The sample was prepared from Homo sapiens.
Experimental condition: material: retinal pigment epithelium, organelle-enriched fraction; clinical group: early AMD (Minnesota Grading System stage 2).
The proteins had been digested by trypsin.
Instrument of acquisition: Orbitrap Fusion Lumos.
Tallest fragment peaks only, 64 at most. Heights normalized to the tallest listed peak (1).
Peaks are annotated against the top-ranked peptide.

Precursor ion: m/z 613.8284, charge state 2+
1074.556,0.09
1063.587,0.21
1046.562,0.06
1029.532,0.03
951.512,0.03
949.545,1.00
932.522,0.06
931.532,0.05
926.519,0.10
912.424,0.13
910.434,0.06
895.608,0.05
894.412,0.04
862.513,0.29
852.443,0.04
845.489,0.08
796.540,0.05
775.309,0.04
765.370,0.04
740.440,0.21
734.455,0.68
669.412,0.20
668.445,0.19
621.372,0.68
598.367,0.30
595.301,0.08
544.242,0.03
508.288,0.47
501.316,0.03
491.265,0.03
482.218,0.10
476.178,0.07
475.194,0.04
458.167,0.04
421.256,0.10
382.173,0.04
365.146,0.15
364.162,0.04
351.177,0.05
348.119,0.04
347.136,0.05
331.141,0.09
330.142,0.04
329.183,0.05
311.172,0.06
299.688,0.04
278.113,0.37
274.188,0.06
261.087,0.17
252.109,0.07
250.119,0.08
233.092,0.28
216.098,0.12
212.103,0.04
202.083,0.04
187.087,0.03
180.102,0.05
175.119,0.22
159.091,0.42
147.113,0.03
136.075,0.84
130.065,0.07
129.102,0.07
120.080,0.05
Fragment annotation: 175.119 is y1 | 274.188 is y2 | 421.256 is y3 | 508.288 is y4 | 621.372 is y5 | 734.455 is y6 | 862.513 is y7 | 949.545 is y8 | 1063.587 is y9 | 278.113 is b2 | 365.146 is b3 | 491.265 is y4-NH3 | 845.489 is y7-NH3 | 931.532 is y8-H2O | 932.522 is y8-NH3 | 1046.562 is y9-NH3 | 261.087 is b2-NH3 | 347.136 is b3-H2O | 348.119 is b3-NH3 | 475.194 is b4-H2O | 476.178 is b4-NH3 | 250.119 is a2 | 202.083 is internal NS | 216.098 is internal SQ | 311.172 is internal SQL-H2O | 329.183 is internal SQL | 330.142 is internal NSQ | 120.080 is imm F | 136.075 is imm Y
Rank 1: YNSQLLSFVR (prob. 0.99)
Mods: none | Chemical formula: C56H87N15O16 | Intensity explained: 66% | Bonds covered: 9 of 9 | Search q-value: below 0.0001 | Precursor neutral mass: 1225.642 Da | Residues whose order the peaks leave open: none